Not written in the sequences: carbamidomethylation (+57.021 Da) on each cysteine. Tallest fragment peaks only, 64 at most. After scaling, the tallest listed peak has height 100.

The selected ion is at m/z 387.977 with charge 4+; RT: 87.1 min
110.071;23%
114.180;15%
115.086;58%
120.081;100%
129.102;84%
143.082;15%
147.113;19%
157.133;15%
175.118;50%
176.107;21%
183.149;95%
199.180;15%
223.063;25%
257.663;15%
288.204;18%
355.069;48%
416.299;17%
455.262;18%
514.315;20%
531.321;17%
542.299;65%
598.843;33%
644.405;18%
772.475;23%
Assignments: imm(H) = 110.071, a2+ = 115.086, b2+ = 143.082, y1+ = 175.118, y2+ = 288.204, y3+ = 416.299, y7++ = 455.262, y4+ = 531.321, y9++ = 542.299, y10++ = 598.843, y5+ = 644.405, y6+ = 772.475
Best hit: AALPISSHQLDKLR
Reliability: 0.99
Elemental formula: C68H117N21O20
Bond coverage: 10 of 13
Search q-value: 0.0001
From protein: Carbonic anhydrase (cah-6, O02637)
Protein positions: 258-271
Species: Caenorhabditis elegans
Order not fixed by the main ion series: L3-P4

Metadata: The sample originates from Caenorhabditis elegans. Recorded for this sample: material: whole animals, neuronal proteins labelled by TurboID; genotype: pkc-1(nj3) loss of function; pan-neuronal TurboID; time: young adult; extract: streptavidin-enriched proteins, total peptides. Enzymatic digestion was performed using trypsin. Fragmentation: HCD; instrument: Q Exactive HF.